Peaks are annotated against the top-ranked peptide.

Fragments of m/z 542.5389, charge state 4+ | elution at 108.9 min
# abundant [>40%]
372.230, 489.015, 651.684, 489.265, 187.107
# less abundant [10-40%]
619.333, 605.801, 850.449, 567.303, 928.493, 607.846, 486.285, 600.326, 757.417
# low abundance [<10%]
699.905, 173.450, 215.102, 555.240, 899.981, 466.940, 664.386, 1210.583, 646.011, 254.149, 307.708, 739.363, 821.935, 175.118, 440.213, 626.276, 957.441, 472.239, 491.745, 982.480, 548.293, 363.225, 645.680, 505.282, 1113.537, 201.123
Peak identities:
175.118  y1
307.708  y5^2+
372.230  y6^2+
486.285  y8^2+
607.846  y10^2+
664.386  y11^2+
699.905  y12^2+
466.940  y12^3+
757.417  y13^2+
505.282  y13^3+
821.935  y14^2+
548.293  y14^3+
850.449  y15^2+
567.303  y15^3+
899.981  y16^2+
600.326  y16^3+
928.493  y17^2+
619.333  y17^3+
651.684  y18^3+
489.015  y18^4+
215.102  b2
363.225  y6-H2O^2+
187.107  a2
254.149  int(VPG)
440.213  int(PGVGE)
472.239  int(KDLD)
555.240  int(PGVGED)
489.265  y18^4+ isotope
Top hit: DVPGVGEDALKDLDERGIIR
Confidence: 99%
Modified residues: none
Chemical formula: C92H155N27O33
Calculated mass: 2166.1281 Da
Error: -0.7 ppm
Explained intensity: 89%
Backbone bonds with an ion: 13 of 19
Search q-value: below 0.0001

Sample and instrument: Conditions of this sample: material: cell lysate; treatment: vehicle (DMSO); time: 4 h. Protease: trypsin. Acquisition was done on Orbitrap Fusion.